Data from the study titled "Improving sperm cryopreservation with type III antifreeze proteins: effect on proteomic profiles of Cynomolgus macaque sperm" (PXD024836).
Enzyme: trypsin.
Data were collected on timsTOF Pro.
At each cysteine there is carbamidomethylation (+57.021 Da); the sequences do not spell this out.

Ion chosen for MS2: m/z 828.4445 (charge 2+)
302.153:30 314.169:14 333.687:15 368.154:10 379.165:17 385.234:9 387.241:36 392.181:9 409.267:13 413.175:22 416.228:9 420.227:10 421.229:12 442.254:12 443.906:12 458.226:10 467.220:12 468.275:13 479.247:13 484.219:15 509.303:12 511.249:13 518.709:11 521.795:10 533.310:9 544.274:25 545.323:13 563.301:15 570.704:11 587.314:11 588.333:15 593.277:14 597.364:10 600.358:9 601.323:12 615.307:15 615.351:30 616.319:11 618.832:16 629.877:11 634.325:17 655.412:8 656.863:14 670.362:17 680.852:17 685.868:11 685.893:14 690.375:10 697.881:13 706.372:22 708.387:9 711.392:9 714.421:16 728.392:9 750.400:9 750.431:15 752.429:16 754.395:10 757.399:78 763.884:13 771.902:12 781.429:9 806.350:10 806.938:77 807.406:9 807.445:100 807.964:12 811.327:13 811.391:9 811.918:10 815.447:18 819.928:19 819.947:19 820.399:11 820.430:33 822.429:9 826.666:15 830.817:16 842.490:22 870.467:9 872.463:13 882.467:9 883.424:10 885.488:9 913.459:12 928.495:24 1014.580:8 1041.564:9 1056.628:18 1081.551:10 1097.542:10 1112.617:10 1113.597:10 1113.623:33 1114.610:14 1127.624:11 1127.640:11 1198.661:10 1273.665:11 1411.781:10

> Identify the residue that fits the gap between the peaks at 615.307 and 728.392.
Observed difference: 113.085. Matching residue: leucine or isoleucine (L/I). Residue mass: 113.084.

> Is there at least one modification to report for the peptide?
Yes, it is modified: carbamylation on K8.

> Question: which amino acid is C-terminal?
Lysine, i.e. K.

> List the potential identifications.
LMGLEALK(+43.01)SHIMAAK (good)

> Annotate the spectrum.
{"302.153": "b(3)", "420.227": "y(4)", "533.310": "y(5)", "544.274": "b(5)", "587.314": "a(6)", "615.307": "b(6)", "618.832": "b(11)^2", "670.362": "y(6)", "697.881": "y(13)-NH3^2", "706.372": "y(13)^2", "728.392": "b(7)", "757.399": "y(7)", "771.902": "y(14)^2", "819.947": "prec-NH3^2", "882.467": "b(8)-NH3", "928.495": "y(8)", "1041.564": "y(9)", "1112.617": "y(10)", "1411.781": "y(13)"}

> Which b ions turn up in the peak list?
b3, b5, b6, b7 and b11.